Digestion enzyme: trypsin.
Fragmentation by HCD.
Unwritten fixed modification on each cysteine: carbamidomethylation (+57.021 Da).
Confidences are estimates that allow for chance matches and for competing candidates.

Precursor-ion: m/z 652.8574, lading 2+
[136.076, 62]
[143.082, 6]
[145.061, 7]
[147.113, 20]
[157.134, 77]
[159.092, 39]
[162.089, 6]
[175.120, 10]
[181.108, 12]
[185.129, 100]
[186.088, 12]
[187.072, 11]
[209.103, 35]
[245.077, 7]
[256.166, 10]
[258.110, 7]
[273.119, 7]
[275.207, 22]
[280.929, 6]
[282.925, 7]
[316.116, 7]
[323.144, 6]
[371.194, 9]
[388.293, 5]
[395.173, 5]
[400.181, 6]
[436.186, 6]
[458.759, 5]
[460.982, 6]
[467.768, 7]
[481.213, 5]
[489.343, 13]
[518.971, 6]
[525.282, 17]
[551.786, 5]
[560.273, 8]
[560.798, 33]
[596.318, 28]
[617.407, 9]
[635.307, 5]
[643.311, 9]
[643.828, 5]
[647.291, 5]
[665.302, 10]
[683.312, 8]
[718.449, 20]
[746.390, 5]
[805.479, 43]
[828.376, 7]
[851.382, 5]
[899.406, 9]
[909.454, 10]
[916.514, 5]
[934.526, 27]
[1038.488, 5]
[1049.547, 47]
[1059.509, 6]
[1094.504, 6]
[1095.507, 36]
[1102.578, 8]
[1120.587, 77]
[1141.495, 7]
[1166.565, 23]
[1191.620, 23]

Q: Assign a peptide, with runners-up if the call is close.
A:
1. LAADESTQTIKK	0.99

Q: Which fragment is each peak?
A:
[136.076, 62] [unknown]
[143.082, 6] [internal AA]
[145.061, 7] [unknown]
[147.113, 20] [y1]
[157.134, 77] [a2]
[159.092, 39] [unknown]
[162.089, 6] [unknown]
[175.120, 10] [unknown]
[181.108, 12] [unknown]
[185.129, 100] [b2]
[186.088, 12] [unknown]
[187.072, 11] [internal AD]
[209.103, 35] [unknown]
[245.077, 7] [internal DE]
[256.166, 10] [b3]
[258.110, 7] [internal AAD]
[273.119, 7] [unknown]
[275.207, 22] [y2]
[280.929, 6] [unknown]
[282.925, 7] [unknown]
[316.116, 7] [internal ADE]
[323.144, 6] [unknown]
[371.194, 9] [b4]
[388.293, 5] [y3]
[395.173, 5] [unknown]
[400.181, 6] [unknown]
[436.186, 6] [unknown]
[458.759, 5] [y8-18^2+]
[460.982, 6] [unknown]
[467.768, 7] [y8^2+]
[481.213, 5] [unknown]
[489.343, 13] [y4]
[518.971, 6] [unknown]
[525.282, 17] [y9^2+]
[551.786, 5] [y10-18^2+]
[560.273, 8] [unknown]
[560.798, 33] [y10^2+]
[596.318, 28] [y11^2+]
[617.407, 9] [y5]
[635.307, 5] [unknown]
[643.311, 9] [unknown]
[643.828, 5] [unknown]
[647.291, 5] [unknown]
[665.302, 10] [unknown]
[683.312, 8] [unknown]
[718.449, 20] [y6]
[746.390, 5] [unknown]
[805.479, 43] [y7]
[828.376, 7] [unknown]
[851.382, 5] [unknown]
[899.406, 9] [b9-18]
[909.454, 10] [unknown]
[916.514, 5] [y8-18]
[934.526, 27] [y8]
[1038.488, 5] [unknown]
[1049.547, 47] [y9]
[1059.509, 6] [unknown]
[1094.504, 6] [unknown]
[1095.507, 36] [unknown]
[1102.578, 8] [y10-18]
[1120.587, 77] [y10]
[1141.495, 7] [unknown]
[1166.565, 23] [unknown]
[1191.620, 23] [y11]